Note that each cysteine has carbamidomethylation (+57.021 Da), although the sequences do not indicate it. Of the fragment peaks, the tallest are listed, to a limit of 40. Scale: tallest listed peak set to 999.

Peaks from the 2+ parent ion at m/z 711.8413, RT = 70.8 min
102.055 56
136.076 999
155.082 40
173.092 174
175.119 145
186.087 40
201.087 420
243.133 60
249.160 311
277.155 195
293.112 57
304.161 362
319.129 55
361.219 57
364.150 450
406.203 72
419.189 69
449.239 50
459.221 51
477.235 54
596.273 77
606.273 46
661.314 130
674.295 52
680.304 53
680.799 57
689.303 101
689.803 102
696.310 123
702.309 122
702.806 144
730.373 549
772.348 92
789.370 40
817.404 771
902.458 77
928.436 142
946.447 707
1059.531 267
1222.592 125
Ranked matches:
- AEYLESPTIDER (almost certain)
Modifications: none; Chemical formula: C61H95N15O24; Calculated monoisotopic mass: 1421.6674 Da; Error: +0.4 ppm; Backbone bonds with an ion: 8 of 11
Annotated peaks:
102.055 56 imm. E
136.076 999 imm. Y
155.082 40 none
173.092 174 a2
175.119 145 y1
186.087 40 none
201.087 420 b2
243.133 60 LE internal
249.160 311 YL-CO internal
277.155 195 YL internal
293.112 57 EY internal
304.161 362 y2
319.129 55 none
361.219 57 none
364.150 450 b3
406.203 72 none
419.189 69 y3
449.239 50 a4
459.221 51 b4-H2O
477.235 54 b4
596.273 77 none
606.273 46 b5
661.314 130 none
674.295 52 none
680.304 53 none
680.799 57 none
689.303 101 none
689.803 102 none
696.310 123 none
702.309 122 none
702.806 144 none
730.373 549 y6
772.348 92 b7-H2O
789.370 40 none
817.404 771 y7
902.458 77 none
928.436 142 y8-H2O
946.447 707 y8
1059.531 267 y9
1222.592 125 y10

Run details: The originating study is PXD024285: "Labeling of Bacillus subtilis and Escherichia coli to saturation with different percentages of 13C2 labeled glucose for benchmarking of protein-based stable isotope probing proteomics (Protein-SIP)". The study's record names Escherichia coli and Bacillus subtilis subsp. subtilis 6051-HGW. Experimental condition: strain: K12; material: cells; medium: M9 minimal medium with glucose; treatment: glucose-2-13C labeling; dose: 0% 13C2 glucose (natural abundance). Proteolysis was carried out with trypsin. Mass spectrometer Q Exactive Plus, fragmentation HCD.